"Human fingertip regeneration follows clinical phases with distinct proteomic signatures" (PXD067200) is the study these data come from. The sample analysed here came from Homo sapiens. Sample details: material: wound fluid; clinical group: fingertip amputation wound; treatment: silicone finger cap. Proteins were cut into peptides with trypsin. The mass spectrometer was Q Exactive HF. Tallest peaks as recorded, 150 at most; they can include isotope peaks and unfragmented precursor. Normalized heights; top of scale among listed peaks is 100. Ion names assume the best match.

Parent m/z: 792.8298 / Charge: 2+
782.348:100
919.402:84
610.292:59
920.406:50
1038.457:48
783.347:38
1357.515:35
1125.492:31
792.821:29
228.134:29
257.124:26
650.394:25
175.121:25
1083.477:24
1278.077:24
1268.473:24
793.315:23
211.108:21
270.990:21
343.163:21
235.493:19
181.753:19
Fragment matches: y(1) = 175.121, b(2)-NH3 = 211.108, b(2) = 228.134, b(3) = 343.163, y(5) = 610.292, y(7) = 782.348, y(7) isotope = 783.347, y(8) = 919.402, y(8) isotope = 920.406, y(11) = 1357.515
Likeliest peptide: VQDC(cam)YHGDGQSYR
Estimated probability: 0.99
Lower-ranked matches: none
Mods: carbamidomethylation on C4; Calculated monoisotopic mass: 1583.6423 Da; Precursor error: +1.7 ppm; Intensity explained: 59%; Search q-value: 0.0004; Stretches of unproven order: V1-Q2, C4-Y5, G7-D8, G9-Y12